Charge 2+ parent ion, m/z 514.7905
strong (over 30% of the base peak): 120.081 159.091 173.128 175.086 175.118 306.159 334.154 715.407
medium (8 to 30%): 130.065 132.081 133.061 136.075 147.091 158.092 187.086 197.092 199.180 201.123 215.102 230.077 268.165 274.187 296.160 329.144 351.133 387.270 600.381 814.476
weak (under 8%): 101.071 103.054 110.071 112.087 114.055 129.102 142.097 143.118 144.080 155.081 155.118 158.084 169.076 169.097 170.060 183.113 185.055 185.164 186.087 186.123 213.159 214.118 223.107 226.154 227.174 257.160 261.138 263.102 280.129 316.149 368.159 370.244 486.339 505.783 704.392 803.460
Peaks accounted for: 175.118 = y1+ | 274.187 = y2+ | 387.270 = y3+ | 486.339 = y4+ | 600.381 = y5+ | 715.407 = y6+ | 814.476 = y7+ | 114.055 = b1+ | 215.102 = b2+ | 158.092 = y1-NH3+ | 257.160 = y2-NH3+ | 370.244 = y3-NH3+ | 197.092 = b2-H2O+ | 296.160 = b3-H2O+ | 505.783 = parent-H2O++ | 316.149 = int. TVD | 329.144 = int. VDN | 112.087 = immonium R-NH3
Assignment: (+42.01)-ATVDNVLVR
How sure: 0.99
Alternative assignments: none
Mods: acetylation on the N-terminus
Theoretical neutral mass: 1027.5662 Da
Precursor mass error: +0.2 ppm
Backbone bonds with an ion: 8 of 8
Source protein: RuvB-like helicase (Bma-ruvb-2, A0A1I9G102)
Taxon: Brugia malayi
Neutral mass: 1027.566 Da
Stretches of unproven order: none

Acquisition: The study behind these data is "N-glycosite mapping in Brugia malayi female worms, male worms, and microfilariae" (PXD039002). Biological source: Brugia malayi. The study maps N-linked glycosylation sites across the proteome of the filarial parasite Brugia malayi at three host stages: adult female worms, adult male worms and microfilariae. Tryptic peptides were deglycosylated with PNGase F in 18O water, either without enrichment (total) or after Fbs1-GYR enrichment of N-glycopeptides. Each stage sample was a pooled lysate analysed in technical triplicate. Sample conditions: material: microfilariae; time: microfilariae; treatment: PNGase F deglycosylation in 18O water; extract: total tryptic peptides (no enrichment). Cleaved with trypsin. Which instrument and fragmentation? Q Exactive and HCD.